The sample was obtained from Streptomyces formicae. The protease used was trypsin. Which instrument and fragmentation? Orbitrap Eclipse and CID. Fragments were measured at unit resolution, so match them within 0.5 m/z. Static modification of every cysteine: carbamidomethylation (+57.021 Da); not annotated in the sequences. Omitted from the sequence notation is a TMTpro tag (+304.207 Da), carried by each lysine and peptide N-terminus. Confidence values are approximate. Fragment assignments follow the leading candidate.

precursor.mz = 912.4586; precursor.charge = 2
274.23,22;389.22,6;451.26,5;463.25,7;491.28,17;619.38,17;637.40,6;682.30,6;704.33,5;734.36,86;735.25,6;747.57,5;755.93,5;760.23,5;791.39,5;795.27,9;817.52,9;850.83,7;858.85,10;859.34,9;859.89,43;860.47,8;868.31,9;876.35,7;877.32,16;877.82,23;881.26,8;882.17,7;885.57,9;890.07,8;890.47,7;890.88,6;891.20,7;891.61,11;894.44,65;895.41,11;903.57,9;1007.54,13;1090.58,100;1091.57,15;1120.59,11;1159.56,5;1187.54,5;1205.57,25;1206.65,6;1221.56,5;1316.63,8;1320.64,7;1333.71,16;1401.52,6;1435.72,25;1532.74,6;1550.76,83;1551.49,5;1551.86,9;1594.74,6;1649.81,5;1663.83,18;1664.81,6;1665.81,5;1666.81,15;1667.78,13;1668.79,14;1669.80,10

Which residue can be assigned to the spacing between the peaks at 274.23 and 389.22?
Observed difference: 114.99. Matching residue: aspartate (D). Residue mass: 115.03.

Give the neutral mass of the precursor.
(m/z − 1.00728) × 2 = 1822.903 Da.

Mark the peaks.
274.23 y2
389.22 y3
463.25 a1
491.28 b1
619.38 b2
704.33 y6
734.36 b3
735.25 b3 isotope
791.39 b4
817.52 y7
903.57 p-H2O 2+
1007.54 b6
1090.58 y10
1091.57 y10 isotope
1120.59 b7
1187.54 y11-H2O
1205.57 y11
1206.65 y11 isotope
1221.56 b8
1316.63 y12-NH3
1320.64 b9
1333.71 y12
1435.72 b10
1532.74 b11-H2O
1550.76 b11
1649.81 b12

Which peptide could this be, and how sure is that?
WQDGSELTVDDVR
Confidence: almost certain
Other possibilities: n/a

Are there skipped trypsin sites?
Count: 0.

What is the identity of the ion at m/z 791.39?
That's b4 at m/z 791.39, in other words the first 4 residues (WQDG), charge 1+.

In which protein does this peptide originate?
ABC transport protein BldKB (KY5_5222c, A0A291QEL2), residues 146 to 158.